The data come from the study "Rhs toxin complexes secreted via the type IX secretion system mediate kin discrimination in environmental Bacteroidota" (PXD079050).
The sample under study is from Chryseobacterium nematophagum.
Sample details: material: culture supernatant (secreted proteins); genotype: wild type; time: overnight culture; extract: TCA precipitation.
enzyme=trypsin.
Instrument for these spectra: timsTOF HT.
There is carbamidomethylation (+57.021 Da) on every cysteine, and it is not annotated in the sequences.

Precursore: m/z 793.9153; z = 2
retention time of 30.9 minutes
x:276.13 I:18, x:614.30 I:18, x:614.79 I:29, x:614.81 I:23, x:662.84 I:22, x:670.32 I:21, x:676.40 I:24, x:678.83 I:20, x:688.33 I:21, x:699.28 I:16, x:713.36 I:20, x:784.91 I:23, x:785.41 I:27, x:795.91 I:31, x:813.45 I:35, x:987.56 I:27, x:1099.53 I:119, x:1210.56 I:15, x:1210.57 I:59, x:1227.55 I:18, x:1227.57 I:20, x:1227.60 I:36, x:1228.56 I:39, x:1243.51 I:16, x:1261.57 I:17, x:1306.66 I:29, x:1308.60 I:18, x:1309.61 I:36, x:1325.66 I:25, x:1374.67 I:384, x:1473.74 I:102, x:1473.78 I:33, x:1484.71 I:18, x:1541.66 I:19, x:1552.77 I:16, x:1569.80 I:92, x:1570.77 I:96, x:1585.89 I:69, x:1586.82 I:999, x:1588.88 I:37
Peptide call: IVFQGNDHSETVLK, probability 0.90
PTMs: none
Elemental formula: C70H111N19O23
Calculated mass: 1585.8100 Da
Error: +3.8 ppm
Backbone bonds with an ion: 6 of 13
Observed mass: 1585.816 Da
Labelled peaks: 614.30 (y11(2+)), 614.79 (b11(2+)), 614.81 (y11(2+)+i), 678.83 (y12-H2O(2+)), 784.91 (parent-H2O(2+)), 785.41 (parent-H2O(2+)+i), 813.45 (y7), 1099.53 (y10), 1210.56 (b11-H2O), 1210.57 (y11-NH3), 1227.60 (y11), 1228.56 (b11), 1374.67 (y12), 1473.74 (y13), 1586.82 (parent)